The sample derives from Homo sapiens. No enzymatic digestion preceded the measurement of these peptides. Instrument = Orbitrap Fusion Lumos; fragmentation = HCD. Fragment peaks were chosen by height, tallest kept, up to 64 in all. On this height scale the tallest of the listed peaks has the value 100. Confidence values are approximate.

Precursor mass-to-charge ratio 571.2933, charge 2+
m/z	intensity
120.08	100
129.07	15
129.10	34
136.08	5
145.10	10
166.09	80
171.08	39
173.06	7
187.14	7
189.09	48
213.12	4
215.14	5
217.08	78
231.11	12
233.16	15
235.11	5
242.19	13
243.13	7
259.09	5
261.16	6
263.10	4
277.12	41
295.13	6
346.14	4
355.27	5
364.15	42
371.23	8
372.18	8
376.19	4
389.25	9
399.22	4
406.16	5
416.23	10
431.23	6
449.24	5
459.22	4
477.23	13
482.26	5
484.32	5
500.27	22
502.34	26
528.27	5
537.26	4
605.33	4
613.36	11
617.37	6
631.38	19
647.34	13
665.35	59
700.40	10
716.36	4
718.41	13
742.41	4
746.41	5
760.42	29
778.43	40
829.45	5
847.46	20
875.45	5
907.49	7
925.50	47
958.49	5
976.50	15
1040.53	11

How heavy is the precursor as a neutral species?
Result 1140.572 Da; calc: (m/z − 1.00728) × 2.

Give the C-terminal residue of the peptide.
Phenylalanine (F).

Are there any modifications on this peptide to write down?
No, there is none to report.

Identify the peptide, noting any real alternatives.
TDFIKIEEF
Confidence: near certain
Runners-up: nothing close

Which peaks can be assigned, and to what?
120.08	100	F immonium
129.07	15	none
129.10	34	none
136.08	5	none
145.10	10	none
166.09	80	y1
171.08	39	none
173.06	7	none
187.14	7	none
189.09	48	a2
213.12	4	none
215.14	5	int. IE-CO
217.08	78	b2
231.11	12	none
233.16	15	int. FI-CO
235.11	5	int. DF-CO
242.19	13	int. IK
243.13	7	int. IE
259.09	5	int. EE
261.16	6	int. FI
263.10	4	int. DF
277.12	41	y2-H2O
295.13	6	y2
346.14	4	b3-H2O
355.27	5	int. IKI
364.15	42	b3
371.23	8	int. KIE
372.18	8	int. IEE
376.19	4	int. DFI
389.25	9	int. FIK
399.22	4	none
406.16	5	y3-H2O
416.23	10	none
431.23	6	none
449.24	5	a4
459.22	4	b4-H2O
477.23	13	b4
482.26	5	none
484.32	5	none
500.27	22	int. KIEE
502.34	26	int. FIKI
528.27	5	none
537.26	4	y4
605.33	4	b5
613.36	11	none
617.37	6	none
631.38	19	none
647.34	13	y5-H2O
665.35	59	y5
700.40	10	b6-H2O
716.36	4	none
718.41	13	b6
742.41	4	none
746.41	5	none
760.42	29	y6-H2O
778.43	40	y6
829.45	5	b7-H2O
847.46	20	b7
875.45	5	none
907.49	7	y7-H2O
925.50	47	y7
958.49	5	b8-H2O
976.50	15	b8
1040.53	11	y8

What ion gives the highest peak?
The peak at m/z 120.08 is F immonium: the immonium ion of phenylalanine.

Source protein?
Chloride intracellular channel protein 2 (CLIC2, O15247), residues 81 to 89.